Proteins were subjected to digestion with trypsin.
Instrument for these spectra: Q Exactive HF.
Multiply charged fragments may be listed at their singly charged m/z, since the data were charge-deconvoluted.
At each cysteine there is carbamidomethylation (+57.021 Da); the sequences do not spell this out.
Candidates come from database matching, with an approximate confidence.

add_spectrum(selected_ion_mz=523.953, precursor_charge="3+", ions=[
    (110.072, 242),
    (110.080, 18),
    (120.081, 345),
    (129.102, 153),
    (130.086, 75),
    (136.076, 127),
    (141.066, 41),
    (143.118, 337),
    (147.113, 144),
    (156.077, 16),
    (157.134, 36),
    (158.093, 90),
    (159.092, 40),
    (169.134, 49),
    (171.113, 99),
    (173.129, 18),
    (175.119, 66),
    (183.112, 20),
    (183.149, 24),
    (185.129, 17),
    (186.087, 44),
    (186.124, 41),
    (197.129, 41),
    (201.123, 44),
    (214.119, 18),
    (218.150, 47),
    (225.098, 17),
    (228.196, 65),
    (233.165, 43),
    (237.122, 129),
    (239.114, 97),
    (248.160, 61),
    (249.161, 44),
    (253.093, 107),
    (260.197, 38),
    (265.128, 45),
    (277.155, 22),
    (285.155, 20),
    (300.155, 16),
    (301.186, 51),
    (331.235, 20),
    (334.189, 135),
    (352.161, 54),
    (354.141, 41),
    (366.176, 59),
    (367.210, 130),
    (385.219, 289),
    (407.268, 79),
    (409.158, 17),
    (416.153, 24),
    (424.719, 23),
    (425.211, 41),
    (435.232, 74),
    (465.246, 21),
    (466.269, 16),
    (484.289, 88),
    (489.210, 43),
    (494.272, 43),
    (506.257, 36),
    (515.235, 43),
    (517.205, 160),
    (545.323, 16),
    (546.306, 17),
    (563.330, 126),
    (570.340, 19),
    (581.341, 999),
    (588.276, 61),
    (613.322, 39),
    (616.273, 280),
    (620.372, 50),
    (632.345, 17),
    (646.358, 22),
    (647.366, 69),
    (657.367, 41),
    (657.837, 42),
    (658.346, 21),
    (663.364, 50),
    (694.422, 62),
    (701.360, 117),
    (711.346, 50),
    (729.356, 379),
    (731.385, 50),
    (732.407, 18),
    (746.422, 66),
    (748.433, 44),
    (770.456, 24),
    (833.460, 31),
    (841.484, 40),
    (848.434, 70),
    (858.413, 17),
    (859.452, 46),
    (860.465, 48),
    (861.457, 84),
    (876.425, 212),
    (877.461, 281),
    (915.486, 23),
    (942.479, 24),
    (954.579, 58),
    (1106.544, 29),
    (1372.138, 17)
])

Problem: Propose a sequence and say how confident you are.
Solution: TYDHVLFLPVHTK
Match probability: 0.99

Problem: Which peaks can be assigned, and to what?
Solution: 110.072 -> imm(H), 120.081 -> imm(F), 129.102 -> y1-H2O, 130.086 -> y1-NH3, 136.076 -> imm(Y), 147.113 -> y1, 169.134 -> int PV-CO, 197.129 -> int PV, 225.098 -> int DH-CO, 237.122 -> a2, 239.114 -> int HT, 248.160 -> y2, 253.093 -> int DH, 334.189 -> int PVH, 352.161 -> int DHV, 367.210 -> y3-H2O, 385.219 -> y3, 435.232 -> int PVHT, 465.246 -> int DHVL, 484.289 -> y4, 489.210 -> a4, 517.205 -> b4, 563.330 -> y5-H2O, 581.341 -> y5, 588.276 -> a5, 616.273 -> b5, 694.422 -> y6, 701.360 -> a6, 711.346 -> b6-H2O, 729.356 -> b6, 848.434 -> a7, 858.413 -> b7-H2O, 876.425 -> b7, 954.579 -> y8

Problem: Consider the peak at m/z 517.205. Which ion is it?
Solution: m/z 517.205: b4, the first 4 residues (TYDH), charge 1+.

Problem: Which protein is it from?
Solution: Dolichyl-diphosphooligosaccharide--protein glycosyltransferase subunit WBP1 (SMACR_01348, A0A8S8ZQY6), residues 72 to 84.

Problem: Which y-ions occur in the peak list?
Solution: y1, y2, y3, y4, y5, y6 and y8.

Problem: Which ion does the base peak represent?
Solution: m/z 581.341 is labelled y5, which refers to the last 5 residues (PVHTK), charge 1+.